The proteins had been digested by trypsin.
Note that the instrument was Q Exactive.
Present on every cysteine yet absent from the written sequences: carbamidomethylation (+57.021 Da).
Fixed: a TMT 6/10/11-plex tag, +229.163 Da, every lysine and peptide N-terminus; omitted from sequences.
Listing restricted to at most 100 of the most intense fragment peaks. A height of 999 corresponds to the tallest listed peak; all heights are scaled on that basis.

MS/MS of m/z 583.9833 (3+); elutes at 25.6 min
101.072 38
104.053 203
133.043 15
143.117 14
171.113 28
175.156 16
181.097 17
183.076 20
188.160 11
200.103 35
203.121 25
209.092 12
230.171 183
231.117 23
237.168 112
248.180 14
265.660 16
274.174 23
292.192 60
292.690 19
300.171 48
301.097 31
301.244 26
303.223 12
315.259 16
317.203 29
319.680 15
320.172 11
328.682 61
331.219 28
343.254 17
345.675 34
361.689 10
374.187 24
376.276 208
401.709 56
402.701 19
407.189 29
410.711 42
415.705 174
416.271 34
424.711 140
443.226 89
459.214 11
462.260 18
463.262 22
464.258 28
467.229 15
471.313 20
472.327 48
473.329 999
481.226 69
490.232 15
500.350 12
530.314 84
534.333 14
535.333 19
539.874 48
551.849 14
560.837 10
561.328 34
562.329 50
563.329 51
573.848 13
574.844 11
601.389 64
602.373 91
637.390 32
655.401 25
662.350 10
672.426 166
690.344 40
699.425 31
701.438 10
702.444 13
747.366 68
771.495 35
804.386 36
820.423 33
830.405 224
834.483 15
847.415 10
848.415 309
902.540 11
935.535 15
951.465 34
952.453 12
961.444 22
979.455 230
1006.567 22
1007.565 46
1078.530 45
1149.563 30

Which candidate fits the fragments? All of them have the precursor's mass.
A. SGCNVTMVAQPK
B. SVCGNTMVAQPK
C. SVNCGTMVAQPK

Choose C, SVNCGTMVAQPK.

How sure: 99%
Fragment annotation:
| m/z | ion |
|---|---|
| 473.33 | y(2) |
| 848.42 | b(6) |
| 979.46 | b(7) |
| 830.41 | b(6)-H2O |
| 376.28 | y(1) |
| 104.05 | imm(M) |
| 230.17 | whole tag |
| 672.43 | y(4) |
| 237.17 | y(2)++ |
| 530.31 | b(3) |
| 747.37 | b(5) |
| 601.39 | y(3) |
| 1078.53 | b(8) |
| 690.34 | b(4) |
| 101.07 | imm(Q) |
| 771.50 | y(5) |
| 200.10 | int. AQ |
| 951.47 | a(7) |
| 416.27 | b(2) |
| 820.42 | a(6) |
| 1149.56 | b(9) |
| 317.20 | b(1) |
| 171.11 | int. VA |
| 203.12 | int. MV-CO |
| 655.40 | y(4)-NH3 |
| 231.12 | int. MV |
| 961.44 | b(7)-H2O |
| 133.04 | imm(C(cam)) |
| 143.12 | int. VA-CO |
| 902.54 | y(6) |
| 662.35 | a(4) |